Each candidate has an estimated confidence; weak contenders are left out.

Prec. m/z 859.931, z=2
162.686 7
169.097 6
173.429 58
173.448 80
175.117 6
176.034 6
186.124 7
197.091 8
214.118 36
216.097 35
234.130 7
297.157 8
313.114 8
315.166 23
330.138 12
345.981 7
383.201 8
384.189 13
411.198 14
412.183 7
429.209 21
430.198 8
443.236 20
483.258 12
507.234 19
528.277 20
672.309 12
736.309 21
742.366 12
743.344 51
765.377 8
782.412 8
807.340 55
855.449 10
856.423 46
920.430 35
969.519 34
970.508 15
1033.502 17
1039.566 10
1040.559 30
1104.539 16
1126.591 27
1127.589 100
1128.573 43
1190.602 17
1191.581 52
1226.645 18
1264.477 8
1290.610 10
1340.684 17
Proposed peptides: {"VNTNVSALIANN[Deamidated]QM[Oxidation]GR": "good", "VNTNVSALIAN[Deamidated]NQM[Oxidation]GR": "speculative"}
The site of the modification is ambiguous.
Modified residues: deamidation on N12 and oxidation on M14
Source protein: Flagellin (fliC, Q18CX7)
Annotation (best match):
mz,ion
807.340,y7
1191.581,y11
743.344,y7-CH4SO
856.423,y8-CH4SO
214.118,b2
920.430,y8
315.166,b3
736.309,y6
429.209,b4
443.236,y4-CH4SO
528.277,b5
507.234,y4
1226.645,y12-CH4SO
1033.502,y9
1340.684,b13
1104.539,y10
411.198,b4-H2O
672.309,y6-CH4SO
330.138,internal-NTN
197.091,b2-NH3
297.157,b3-H2O
782.412,b8-NH3
412.183,b4-NH3
186.124,a2
175.117,y1

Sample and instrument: Species sampled: Clostridioides difficile 630. Protease used: trypsin. Precursors were fragmented using HCD; instrument: Orbitrap Fusion.